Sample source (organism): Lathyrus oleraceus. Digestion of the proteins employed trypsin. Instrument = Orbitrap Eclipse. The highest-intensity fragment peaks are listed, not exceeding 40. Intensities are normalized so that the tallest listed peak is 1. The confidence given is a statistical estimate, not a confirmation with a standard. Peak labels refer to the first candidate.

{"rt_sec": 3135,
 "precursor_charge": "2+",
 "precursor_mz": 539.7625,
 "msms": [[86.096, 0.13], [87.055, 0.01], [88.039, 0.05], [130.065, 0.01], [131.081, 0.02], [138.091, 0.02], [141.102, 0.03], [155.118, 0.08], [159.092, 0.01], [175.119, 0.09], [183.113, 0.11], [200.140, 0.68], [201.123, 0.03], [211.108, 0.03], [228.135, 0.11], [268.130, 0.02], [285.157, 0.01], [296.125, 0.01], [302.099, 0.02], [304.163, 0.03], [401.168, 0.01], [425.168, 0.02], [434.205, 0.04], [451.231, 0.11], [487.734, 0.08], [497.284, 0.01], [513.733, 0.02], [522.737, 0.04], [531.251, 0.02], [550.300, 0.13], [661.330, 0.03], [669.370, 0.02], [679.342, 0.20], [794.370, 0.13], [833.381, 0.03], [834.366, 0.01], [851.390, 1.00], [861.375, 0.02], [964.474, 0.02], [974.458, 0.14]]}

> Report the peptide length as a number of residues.
9 amino acid residues.

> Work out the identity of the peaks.
* 86.096 = L/I immonium
* 87.055 = a1
* 88.039 = D immonium
* 175.119 = y1
* 200.140 = a2
* 211.108 = b2-NH3
* 228.135 = b2
* 268.130 = b3-NH3
* 285.157 = b3
* 302.099 = int GDE
* 304.163 = y2
* 401.168 = int GDEV
* 434.205 = y3-NH3
* 451.231 = y3
* 531.251 = prec-NH3^2
* 550.300 = y4
* 661.330 = y5-H2O
* 679.342 = y5
* 794.370 = y6
* 833.381 = y7-H2O
* 834.366 = y7-NH3
* 851.390 = y7
* 964.474 = y8

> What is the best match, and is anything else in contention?
NLGDEVFER (99%)

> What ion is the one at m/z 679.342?
The signal at m/z 679.342 is annotated y5: the last 5 residues (EVFER), charge 1+.

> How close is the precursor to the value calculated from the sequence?
The error is +1.3 ppm relative to the theoretical m/z of 539.7618.

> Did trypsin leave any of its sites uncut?
No missed sites.

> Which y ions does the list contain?
y1, y2, y3, y4, y5, y6, y7 and y8.